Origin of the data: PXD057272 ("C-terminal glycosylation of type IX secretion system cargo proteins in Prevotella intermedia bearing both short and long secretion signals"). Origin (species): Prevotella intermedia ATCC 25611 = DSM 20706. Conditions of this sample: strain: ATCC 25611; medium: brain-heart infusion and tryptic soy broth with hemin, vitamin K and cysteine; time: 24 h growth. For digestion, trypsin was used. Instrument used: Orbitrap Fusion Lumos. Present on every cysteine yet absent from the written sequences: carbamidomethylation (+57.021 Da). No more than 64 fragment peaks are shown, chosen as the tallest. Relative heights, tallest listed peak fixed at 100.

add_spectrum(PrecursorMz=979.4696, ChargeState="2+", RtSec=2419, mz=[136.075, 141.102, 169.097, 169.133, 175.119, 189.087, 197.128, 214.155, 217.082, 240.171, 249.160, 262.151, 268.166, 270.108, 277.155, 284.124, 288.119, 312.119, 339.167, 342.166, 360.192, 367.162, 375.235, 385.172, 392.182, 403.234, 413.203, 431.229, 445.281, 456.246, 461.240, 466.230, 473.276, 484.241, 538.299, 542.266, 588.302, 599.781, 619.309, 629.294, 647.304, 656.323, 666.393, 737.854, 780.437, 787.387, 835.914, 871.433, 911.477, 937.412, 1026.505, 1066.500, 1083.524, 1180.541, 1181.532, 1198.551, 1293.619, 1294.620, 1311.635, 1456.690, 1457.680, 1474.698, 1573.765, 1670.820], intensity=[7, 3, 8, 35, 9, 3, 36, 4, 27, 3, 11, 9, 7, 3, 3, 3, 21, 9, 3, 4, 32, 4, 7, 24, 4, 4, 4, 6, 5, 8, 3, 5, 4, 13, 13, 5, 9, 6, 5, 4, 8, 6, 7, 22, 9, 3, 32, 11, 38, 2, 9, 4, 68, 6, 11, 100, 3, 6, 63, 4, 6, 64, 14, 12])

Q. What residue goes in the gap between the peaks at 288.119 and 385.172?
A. Gap 97.053: proline (P), residue mass 97.053.

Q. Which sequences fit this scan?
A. TDAPVYIDGDMNKYLSR (secure)

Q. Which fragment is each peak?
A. 175.119 y1, 262.151 y2, 375.235 y3, 538.299 y4, 666.393 y5, 780.437 y6, 911.477 y7, 1026.505 y8, 1083.524 y9, 542.266 y9^2, 1198.551 y10, 599.781 y10^2, 1311.635 y11, 656.323 y11^2, 1474.698 y12, 737.854 y12^2, 1573.765 y13, 787.387 y13^2, 1670.820 y14, 835.914 y14^2, 871.433 y15^2, 217.082 b2, 288.119 b3, 385.172 b4, 484.241 b5, 647.304 b6, 1066.500 y9-NH3, 1180.541 y10-H2O, 1181.532 y10-NH3, 1293.619 y11-H2O, 1294.620 y11-NH3, 1456.690 y12-H2O, 1457.680 y12-NH3, 270.108 b3-H2O, 367.162 b4-H2O, 466.230 b5-H2O, 629.294 b6-H2O, 189.087 a2, 456.246 a5, 619.309 a6, 141.102 int(AP-CO), 169.097 int(AP), 169.133 int(PV-CO), 197.128 int(PV), 249.160 int(YI-CO), 268.166 int(APV), 277.155 int(YI), 284.124 int(DAP), 360.192 int(PVY), 392.182 int(YID), 431.229 int(APVY), 473.276 int(PVYI), 588.302 int(PVYID), 136.075 imm Y

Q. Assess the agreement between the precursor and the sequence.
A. Theoretical m/z 979.4698; mass error -0.2 ppm.